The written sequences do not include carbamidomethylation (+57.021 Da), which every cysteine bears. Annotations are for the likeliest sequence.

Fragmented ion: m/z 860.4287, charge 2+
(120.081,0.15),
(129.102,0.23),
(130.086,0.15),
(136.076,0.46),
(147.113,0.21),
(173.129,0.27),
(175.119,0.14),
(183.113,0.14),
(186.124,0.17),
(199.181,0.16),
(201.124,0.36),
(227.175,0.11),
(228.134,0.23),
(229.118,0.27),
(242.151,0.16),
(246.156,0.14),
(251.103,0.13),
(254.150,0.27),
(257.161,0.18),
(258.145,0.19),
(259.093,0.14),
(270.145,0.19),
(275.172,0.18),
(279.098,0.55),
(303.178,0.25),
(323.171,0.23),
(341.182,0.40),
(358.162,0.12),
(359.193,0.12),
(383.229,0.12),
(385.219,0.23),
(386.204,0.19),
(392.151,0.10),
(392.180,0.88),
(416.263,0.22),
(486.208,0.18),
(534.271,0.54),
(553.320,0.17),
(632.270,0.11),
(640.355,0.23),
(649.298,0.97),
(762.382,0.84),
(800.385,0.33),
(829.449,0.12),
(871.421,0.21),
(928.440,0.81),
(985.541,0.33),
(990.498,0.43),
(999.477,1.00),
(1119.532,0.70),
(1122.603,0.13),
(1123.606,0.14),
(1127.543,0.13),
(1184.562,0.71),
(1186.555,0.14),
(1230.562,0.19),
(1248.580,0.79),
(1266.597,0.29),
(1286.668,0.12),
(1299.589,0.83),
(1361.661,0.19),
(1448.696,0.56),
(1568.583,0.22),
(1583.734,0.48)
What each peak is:
y1-H2O	129.10
y1-NH3	130.09
y1	147.11
b3-H2O	254.15
y2-H2O	257.16
y2-NH3	258.15
y2	275.17
b4-H2O	341.18
internal EEV	358.16
b4	359.19
y3-H2O	385.22
y3-NH3	386.20
y4	534.27
y5-NH3	632.27
y5	649.30
y6	762.38
y8	990.50
y9	1119.53
y10-H2O	1230.56
y10	1248.58
y11	1361.66
y12	1448.70
ID: ASISLEEEVLDMQQK
How sure: almost certain
Modifications: none | Intensity explained: 39% | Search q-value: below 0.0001 | Neutral mass: 1718.843 Da | Residues whose order the peaks leave open: A1-I3, E8-V9, M12-Q13

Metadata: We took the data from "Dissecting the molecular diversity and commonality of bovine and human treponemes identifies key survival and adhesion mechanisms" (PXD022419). Recorded for this sample: organism: Treponema phagedenis; material: cell pellet. The peptides result from digestion with trypsin. Source instrument: Q Exactive.